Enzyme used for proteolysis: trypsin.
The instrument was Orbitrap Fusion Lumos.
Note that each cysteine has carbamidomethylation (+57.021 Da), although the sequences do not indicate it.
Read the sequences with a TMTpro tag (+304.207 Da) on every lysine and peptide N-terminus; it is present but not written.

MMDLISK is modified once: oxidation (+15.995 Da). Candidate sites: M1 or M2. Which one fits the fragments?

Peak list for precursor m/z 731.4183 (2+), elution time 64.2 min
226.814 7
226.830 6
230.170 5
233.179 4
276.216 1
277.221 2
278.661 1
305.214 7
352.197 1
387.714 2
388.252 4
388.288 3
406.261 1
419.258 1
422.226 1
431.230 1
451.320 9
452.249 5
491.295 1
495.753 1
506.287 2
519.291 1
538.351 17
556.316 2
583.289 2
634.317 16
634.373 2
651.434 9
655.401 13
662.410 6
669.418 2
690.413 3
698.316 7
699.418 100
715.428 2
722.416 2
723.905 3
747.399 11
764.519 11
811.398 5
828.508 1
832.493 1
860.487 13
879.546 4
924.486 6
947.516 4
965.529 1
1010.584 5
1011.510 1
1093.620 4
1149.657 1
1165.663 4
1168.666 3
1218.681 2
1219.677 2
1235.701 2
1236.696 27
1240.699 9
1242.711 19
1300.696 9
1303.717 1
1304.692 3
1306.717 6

The site that agrees with b1 at 452.249 and y6 at 1010.584 is M1 and not M2. M1 bears the modification, and the peptide is M(ox)MDLISK.

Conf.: secure, 99%
Interpreted peaks: tag ion 305.214, y1 451.320, b1 452.249, b2-CH4SO 519.291, y2 538.351, b2 583.289, b3-CH4SO 634.317, y3 651.434, b3 698.316, prec-CH4SO++ 699.418, prec-H2O++ 722.416, b4-CH4SO 747.399, y4 764.519, b4 811.398, b5-CH4SO 860.487, y5 879.546, b5 924.486, b6-CH4SO 947.516, y6 1010.584, b6 1011.510